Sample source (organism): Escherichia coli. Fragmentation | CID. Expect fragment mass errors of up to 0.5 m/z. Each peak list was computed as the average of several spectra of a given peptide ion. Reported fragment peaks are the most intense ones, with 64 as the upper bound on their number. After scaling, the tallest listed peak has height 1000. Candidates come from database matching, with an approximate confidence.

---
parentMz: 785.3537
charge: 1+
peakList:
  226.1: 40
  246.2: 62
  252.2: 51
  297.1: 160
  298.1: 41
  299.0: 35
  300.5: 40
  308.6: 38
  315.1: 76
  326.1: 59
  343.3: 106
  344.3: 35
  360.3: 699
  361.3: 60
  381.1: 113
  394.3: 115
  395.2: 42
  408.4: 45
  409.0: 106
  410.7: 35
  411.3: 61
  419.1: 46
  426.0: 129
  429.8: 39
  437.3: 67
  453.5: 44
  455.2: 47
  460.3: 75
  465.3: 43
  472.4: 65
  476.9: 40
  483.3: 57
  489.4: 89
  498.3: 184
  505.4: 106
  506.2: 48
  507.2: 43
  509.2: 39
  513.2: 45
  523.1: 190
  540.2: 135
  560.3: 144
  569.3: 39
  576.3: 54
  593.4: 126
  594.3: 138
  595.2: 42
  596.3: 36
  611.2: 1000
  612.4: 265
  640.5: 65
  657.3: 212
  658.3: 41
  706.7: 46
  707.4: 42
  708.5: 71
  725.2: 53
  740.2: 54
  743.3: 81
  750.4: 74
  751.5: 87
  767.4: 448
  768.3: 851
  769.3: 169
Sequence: Q(pyro)NAENAR (0.99)
Share of listed intensity explained: 49%
Protein match: Methyl-accepting chemotaxis protein I (tsr, P02942)
Taxon: Escherichia coli
Order not fixed by the main ion series: Q1-N2
Peak labels: b6 = 611.2, precursor-17 = 768.3, y3 = 360.3, precursor-18 = 767.4, y6-17 = 657.3, b3 = 297.1, y5 = 560.3, b5 = 540.2, y3 M+1 = 361.3, y6-17 M+1 = 658.3